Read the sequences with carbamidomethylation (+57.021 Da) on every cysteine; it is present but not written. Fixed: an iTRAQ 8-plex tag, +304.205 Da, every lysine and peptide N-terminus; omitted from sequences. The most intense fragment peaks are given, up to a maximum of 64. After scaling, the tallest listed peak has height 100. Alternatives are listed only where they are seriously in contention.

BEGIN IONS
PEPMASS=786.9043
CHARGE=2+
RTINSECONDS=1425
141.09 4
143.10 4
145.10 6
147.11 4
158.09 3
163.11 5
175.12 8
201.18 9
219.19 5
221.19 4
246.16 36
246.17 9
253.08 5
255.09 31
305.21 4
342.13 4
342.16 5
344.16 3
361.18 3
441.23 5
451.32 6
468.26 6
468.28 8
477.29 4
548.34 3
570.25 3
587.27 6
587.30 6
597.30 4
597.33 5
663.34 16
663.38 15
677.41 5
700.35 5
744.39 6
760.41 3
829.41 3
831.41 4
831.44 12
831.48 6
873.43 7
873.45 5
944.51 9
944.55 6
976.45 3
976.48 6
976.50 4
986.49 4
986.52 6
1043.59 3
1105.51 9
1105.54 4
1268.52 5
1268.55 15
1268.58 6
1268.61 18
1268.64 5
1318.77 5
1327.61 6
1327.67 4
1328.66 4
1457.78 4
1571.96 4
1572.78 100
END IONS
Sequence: YEFELPEDAR
Assignment confidence: 99%
Modifications: only the fixed ones
Formula: C64[13C]7H105N16[15N]O23
Precursor error: +10.6 ppm
Share of listed intensity explained: 43%
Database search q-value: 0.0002
Observed mass: 1571.794 Da
Residues whose order the peaks leave open: P6-E7
Fragment annotation: 175.12 [y1 +R], 246.16 [y2 +A], 361.18 [y3 +D], 587.27 [y5 +PE], 700.35 [y6 +L], 829.41 [y7 +E], 976.48 [y8 +F], 1105.51 [y9 +E], 468.28 [b1 +Y], 597.33 [b2 +E], 744.39 [b3 +F], 873.43 [b4 +E], 986.52 [b5 +L], 158.09 [y1-NH3], 344.16 [y3-NH3], 570.25 [y5-NH3], 1572.78 [parent], 342.13 [PED internal], 305.21 [whole tag]

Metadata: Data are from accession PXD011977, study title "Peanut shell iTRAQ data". Material from Arachis hypogaea was analysed. Experimental condition: run type: fraction series; material: shell; extract: high-pH reversed-phase peptide fraction; itraq channels: mixed treatment conditions. The protease here was trypsin. The instrument was TripleTOF 5600.